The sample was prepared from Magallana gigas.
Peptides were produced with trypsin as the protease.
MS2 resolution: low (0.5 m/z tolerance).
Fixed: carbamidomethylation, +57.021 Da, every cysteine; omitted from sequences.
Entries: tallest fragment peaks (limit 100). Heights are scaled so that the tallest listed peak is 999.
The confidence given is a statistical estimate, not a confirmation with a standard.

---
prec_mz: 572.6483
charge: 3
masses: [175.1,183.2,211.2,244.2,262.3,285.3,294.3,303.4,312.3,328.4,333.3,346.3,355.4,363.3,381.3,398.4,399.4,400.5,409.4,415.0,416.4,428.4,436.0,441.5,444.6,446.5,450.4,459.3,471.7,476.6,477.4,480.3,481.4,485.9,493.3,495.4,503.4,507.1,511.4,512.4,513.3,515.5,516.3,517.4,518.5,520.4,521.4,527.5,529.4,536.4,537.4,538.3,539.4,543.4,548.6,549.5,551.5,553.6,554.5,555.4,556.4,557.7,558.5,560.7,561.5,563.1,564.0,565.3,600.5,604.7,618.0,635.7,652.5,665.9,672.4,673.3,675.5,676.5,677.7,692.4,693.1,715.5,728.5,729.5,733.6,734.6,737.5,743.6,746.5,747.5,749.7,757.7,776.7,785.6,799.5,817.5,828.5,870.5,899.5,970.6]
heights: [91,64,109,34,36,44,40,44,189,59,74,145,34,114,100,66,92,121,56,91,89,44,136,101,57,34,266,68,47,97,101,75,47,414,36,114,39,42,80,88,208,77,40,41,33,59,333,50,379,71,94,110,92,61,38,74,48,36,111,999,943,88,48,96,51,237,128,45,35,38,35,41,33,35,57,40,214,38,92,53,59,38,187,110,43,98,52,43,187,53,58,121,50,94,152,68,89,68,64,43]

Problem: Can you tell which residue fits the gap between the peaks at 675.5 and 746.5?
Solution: Observed difference: 71.0. Matching residue: alanine (A). Residue mass: 71.0.

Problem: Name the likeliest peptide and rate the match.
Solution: TENKELLAAATGAIWK
Reliability: 99%

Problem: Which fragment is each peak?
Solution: 333.3 is y2+; 415.0 is b7++; 450.4 is b8++; 485.9 is b9++; 512.4 is b10-H2O++; 517.4 is y4+; 521.4 is b10++; 675.5 is y6+; 676.5 is y6+ M+1; 715.5 is b6+; 728.5 is y7-H2O+; 729.5 is y7-H2O+ M+1; 746.5 is y7+; 747.5 is y7+ M+1; 785.6 is b15++; 817.5 is y8+; 828.5 is b7+; 899.5 is b8+; 970.6 is b9+

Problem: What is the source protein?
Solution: Armadillo repeat-containing protein 4 (CGI_10010784, K1PQZ3), residues 756 to 771 (other genes whose proteins hold it: 4).

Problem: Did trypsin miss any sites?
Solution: 1 found, after K4.